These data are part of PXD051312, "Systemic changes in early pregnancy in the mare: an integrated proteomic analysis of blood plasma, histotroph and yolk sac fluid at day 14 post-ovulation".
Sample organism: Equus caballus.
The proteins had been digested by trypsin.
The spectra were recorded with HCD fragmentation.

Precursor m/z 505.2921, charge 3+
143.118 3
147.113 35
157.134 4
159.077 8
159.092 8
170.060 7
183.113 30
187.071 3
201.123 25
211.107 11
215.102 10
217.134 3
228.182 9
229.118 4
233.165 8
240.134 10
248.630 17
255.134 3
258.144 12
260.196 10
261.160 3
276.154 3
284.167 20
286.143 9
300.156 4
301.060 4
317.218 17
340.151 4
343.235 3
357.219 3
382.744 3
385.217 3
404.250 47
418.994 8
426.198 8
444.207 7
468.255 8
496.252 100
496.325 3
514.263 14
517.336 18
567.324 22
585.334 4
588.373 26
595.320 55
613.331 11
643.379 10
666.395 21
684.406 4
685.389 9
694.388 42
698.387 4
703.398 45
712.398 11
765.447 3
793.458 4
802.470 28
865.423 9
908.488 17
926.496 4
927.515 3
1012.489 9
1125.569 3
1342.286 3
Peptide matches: {"EVERVVVDALSGLK": "99%"}
Modifications: none
Calculated mass: 1512.8512 Da
Matched intensity: 73%
Protein's organism: Equus caballus
Measured neutral mass: 1512.854 Da
Stretches of unproven order: E1-V2, E3-R4
Interpreted peaks: 496.252 b(4)-H2O | 595.320 b(5)-H2O | 404.250 y(4) | 703.398 y(7) | 694.388 b(6)-H2O | 147.113 y(1) | 802.470 y(8) | 588.373 y(6) | 201.123 a(2) | 517.336 y(5) | 908.488 b(8)-H2O | 317.218 y(3) | 248.630 b(4)-H2O(2+) | 514.263 b(4) | 258.144 internal-LSG | 613.331 b(5) | 211.107 b(2)-H2O | 712.398 b(6) | 240.134 internal-LSG-H2O | 260.196 y(2) | 215.102 internal-VD | 643.379 y(12)(2+) | 685.389 y(7)-H2O | 159.077 internal-DA-CO | 229.118 b(2) | 300.156 internal-DAL | 684.406 y(13)-NH3(2+) | 585.334 a(5) | 340.151 b(3)-H2O | 926.496 b(8) | 793.458 b(7)-H2O | 187.071 internal-DA | 385.217 internal-VER